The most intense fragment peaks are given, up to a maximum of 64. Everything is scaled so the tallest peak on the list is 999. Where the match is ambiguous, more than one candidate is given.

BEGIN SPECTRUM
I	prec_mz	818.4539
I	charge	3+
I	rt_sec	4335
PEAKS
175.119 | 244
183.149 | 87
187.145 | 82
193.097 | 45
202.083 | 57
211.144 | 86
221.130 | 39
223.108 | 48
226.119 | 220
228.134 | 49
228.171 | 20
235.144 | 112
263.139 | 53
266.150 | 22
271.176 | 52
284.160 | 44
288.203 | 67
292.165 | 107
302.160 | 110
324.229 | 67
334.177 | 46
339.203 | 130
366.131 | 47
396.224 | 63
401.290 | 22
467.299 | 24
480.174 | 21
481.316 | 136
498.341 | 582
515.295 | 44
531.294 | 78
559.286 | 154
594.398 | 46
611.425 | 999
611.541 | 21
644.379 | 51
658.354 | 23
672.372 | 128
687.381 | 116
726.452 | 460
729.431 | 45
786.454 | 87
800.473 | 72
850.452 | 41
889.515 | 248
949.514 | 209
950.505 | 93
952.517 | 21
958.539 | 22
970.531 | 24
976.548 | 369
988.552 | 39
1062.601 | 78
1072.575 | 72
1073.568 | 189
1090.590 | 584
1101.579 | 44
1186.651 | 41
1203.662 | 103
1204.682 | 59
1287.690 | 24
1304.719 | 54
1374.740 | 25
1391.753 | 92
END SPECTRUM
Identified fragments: [(611.43, "y5"), (1090.59, "y9"), (498.34, "y4"), (726.45, "y6"), (976.55, "y8"), (889.52, "y7"), (175.12, "y1"), (226.12, "internal-PQ"), (949.51, "b8"), (1073.57, "y9-NH3"), (559.29, "internal-PQLGY"), (481.32, "y4-NH3"), (339.20, "internal-PQL"), (672.37, "internal-PQLGYI"), (687.38, "y12-H2O²⁺"), (235.14, "a2"), (292.17, "internal-YK"), (1391.75, "y12"), (786.45, "b7"), (183.15, "internal-LP-CO"), (211.14, "internal-LP"), (1062.60, "b9"), (1072.58, "y9-H2O"), (288.20, "y2"), (324.23, "internal-LPI"), (396.22, "internal-PQLG"), (202.08, "internal-NS"), (1304.72, "y11"), (263.14, "b2"), (271.18, "y2-NH3"), (228.13, "internal-LN"), (366.13, "internal-SYD"), (334.18, "internal-LGY"), (594.40, "y5-NH3"), (729.43, "b6"), (1186.65, "y10-NH3"), (1374.74, "y12-NH3"), (1287.69, "y11-NH3"), (467.30, "internal-KPQL"), (958.54, "y8-H2O"), (401.29, "y3"), (480.17, "internal-NSYD")]
Proposed peptides:
* VYKPQLGYISTLNSYDLPILR, secure
Mods: none | Chemical formula: C115H181N27O32 | Calculated monoisotopic mass: 2452.3366 Da | Bonds covered: 15 of 20 | Observed mass: 2452.340 Da | Termini: one end was not made by the enzyme | Stretches of unproven order: V1-Y2, K3-L6, T11-L12

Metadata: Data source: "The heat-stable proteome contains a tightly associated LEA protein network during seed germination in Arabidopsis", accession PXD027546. Biological source: Arabidopsis thaliana. Experimental condition: strain: Col-0; genotype: wild type; extract: heat-stable protein fraction. The digest was prepared with trypsin. MS instrument: Q Exactive HF | fragmentation: HCD.